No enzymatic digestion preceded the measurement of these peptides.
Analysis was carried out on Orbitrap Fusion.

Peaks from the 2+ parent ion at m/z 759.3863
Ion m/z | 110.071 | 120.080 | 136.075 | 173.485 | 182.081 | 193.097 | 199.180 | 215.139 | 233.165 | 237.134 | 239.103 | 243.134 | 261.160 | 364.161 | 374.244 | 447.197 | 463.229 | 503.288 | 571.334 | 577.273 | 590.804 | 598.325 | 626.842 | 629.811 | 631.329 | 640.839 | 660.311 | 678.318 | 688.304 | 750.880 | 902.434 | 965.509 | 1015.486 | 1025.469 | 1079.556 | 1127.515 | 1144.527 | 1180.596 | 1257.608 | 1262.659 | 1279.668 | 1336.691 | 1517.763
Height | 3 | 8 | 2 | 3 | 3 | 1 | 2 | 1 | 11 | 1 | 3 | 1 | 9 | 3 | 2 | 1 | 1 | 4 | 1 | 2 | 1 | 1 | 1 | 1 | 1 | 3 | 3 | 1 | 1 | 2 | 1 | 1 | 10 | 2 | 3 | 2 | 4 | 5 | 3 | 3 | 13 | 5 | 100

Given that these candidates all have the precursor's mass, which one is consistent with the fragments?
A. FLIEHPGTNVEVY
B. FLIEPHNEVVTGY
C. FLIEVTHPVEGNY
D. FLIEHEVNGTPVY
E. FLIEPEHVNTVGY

Answer: E
The b and y ion matches total 8 for A, 11 for B, 9 for C, 8 for D and 14 for E.

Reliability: near certain
Peak labels: 1517.763 = p+ | 1279.668 = b11+ | 233.165 = a2+ | 1015.486 = y9+ | 261.160 = b2+ | 120.080 = imm(F) | 1336.691 = b12+ | 1180.596 = b10+ | 503.288 = b4+ | 1144.527 = y10+ | 182.081 = y1+ | 1257.608 = y11+ | 239.103 = y2+ | 1079.556 = b9+ | 110.071 = imm(H) | 364.161 = internal PEH | 374.244 = b3+ | 750.880 = p-NH3++ | 577.273 = internal PEHVN | 136.075 = imm(Y) | 463.229 = internal PEHV | 590.804 = b10++ | 237.134 = internal HV | 243.134 = internal IE | 965.509 = b8+ | 678.318 = internal PEHVNT | 631.329 = b11-H2O++ | 215.139 = internal IE-CO